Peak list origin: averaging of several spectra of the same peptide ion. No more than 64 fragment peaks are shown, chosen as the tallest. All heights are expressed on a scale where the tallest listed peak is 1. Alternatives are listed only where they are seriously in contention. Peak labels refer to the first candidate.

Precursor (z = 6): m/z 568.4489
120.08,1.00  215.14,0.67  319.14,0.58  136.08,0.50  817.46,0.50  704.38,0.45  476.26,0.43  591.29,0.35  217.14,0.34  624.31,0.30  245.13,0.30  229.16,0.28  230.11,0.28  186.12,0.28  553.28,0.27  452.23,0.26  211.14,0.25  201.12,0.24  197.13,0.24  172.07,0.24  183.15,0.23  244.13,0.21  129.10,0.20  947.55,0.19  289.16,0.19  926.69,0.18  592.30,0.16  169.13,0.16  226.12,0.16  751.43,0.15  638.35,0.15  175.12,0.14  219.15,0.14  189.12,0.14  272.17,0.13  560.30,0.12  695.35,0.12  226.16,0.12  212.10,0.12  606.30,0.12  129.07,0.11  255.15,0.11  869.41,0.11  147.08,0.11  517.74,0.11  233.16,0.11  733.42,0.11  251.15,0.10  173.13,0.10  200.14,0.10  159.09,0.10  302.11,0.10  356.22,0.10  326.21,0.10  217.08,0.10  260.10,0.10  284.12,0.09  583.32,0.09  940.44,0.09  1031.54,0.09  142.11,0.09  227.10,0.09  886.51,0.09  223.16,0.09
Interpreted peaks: 175.12 (y1+ +R); 289.16 (y3+ +GG); 452.23 (y4+ +Y); 553.28 (y5+ +T); 624.31 (y6+ +A); 695.35 (y7+ +A); 869.41 (y9+ +SS); 940.44 (y10+ +A); 606.30 (y6-H2O+); 212.10 (internal SAA-H2O); 226.12 (internal AAT-H2O); 230.11 (internal SAA); 244.13 (internal AAT); 356.22 (internal ELL); 120.08 (imm F); 136.08 (imm Y)
Peptide matches:
1) Q[-17.0265]YSKELLHYC[+57.0215]LEREIPFLYASSAATYGGR (confidence 0.90)
Calculated monoisotopic mass: 3404.6500 Da
Bond coverage: 8 of 28
Stretches of unproven order: Q1-Y19

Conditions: Biological source: Escherichia coli. The method of fragmentation was HCD.